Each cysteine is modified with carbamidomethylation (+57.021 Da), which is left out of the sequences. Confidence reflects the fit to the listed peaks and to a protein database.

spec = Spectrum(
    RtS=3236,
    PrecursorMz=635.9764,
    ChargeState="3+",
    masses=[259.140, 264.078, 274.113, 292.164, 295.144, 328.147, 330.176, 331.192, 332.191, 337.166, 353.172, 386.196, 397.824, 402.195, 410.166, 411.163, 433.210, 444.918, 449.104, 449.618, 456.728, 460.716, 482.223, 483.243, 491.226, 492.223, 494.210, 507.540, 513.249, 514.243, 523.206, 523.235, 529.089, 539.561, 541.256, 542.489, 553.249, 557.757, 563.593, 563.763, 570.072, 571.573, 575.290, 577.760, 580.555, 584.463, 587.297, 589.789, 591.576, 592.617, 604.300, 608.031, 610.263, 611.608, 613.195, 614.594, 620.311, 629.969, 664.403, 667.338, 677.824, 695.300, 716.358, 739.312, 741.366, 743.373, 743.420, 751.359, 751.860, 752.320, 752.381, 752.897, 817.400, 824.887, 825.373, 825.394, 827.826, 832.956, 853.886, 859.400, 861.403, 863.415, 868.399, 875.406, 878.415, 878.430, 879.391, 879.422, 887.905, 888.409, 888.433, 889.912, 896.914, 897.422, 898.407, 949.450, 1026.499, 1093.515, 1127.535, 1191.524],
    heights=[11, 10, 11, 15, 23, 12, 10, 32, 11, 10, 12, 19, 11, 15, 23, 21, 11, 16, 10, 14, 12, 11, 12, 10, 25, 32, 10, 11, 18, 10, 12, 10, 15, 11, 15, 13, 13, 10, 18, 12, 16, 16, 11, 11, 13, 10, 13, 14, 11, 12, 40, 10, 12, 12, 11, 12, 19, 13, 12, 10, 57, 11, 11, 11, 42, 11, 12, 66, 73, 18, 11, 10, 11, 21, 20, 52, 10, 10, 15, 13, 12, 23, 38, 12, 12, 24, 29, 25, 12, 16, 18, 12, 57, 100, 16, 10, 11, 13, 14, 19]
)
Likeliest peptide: LGSFFDLTFHHLCPSK, probability 0.99
Chemical formula: C89H128N22O23S
Calculated monoisotopic mass: 1904.9243 Da
Precursor error: -8.9 ppm
Intensity explained: 41%
Observed mass: 1904.907 Da
Residues the ladder does not order: P14-K16
Annotation: 331.192 y3+ +PSK, 491.226 y4+ +C, 604.300 y5+ +L, 741.366 y6+ +H, 878.430 y7+ +H, 513.249 y8++ +F, 563.763 y9++ +T, 620.311 y10++ +L, 677.824 y11++ +D, 751.359 y12++ +F, 824.887 y13++ +F, 868.399 y14++ +S, 896.914 y15++ +G, 861.403 y7-NH3+, 859.400 y14-H2O++, 887.905 y15-H2O++, 888.409 y15-NH3++, 863.415 b8-H2O+, 629.969 precursor-H2O+++, 410.166 int. FFD, 523.235 int. TFHH, 751.860 y12++ isotope, 897.422 y15++ isotope

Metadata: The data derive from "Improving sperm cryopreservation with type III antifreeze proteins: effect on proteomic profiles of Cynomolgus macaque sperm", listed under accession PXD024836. Sample conditions: organism: Macaca fascicularis; material: sperm. The enzyme used for digestion was trypsin. Measurements were performed with timsTOF Pro as the instrument.